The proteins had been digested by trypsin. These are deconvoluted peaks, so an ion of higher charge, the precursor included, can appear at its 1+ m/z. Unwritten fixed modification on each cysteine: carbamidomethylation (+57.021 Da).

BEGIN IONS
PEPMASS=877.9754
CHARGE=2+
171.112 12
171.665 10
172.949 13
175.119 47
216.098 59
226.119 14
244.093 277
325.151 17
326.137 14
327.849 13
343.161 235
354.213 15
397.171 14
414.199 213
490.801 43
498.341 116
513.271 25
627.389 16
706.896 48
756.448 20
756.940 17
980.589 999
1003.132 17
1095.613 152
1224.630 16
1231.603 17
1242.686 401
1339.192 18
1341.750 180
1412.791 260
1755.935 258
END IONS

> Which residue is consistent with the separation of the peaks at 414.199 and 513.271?
Peak-to-peak difference 99.072; matches valine (V), residue mass 99.068.

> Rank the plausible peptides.
  NEVAVFDPQKEPLLR, probability 0.99

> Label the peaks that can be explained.
- internal VA, 171.112
- y(1)+, 175.119
- a(2)+, 216.098
- internal PQ, 226.119
- b(2)+, 244.093
- b(3)-H2O+, 325.151
- b(3)-NH3+, 326.137
- b(3)+, 343.161
- internal PQK, 354.213
- b(4)-NH3+, 397.171
- b(4)+, 414.199
- y(8)++, 490.801
- y(4)+, 498.341
- b(5)+, 513.271
- y(5)+, 627.389
- y(12)++, 706.896
- y(8)+, 980.589
- y(9)+, 1095.613
- y(10)+, 1242.686
- y(11)+, 1341.750
- y(12)+, 1412.791

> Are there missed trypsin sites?
1, after K10.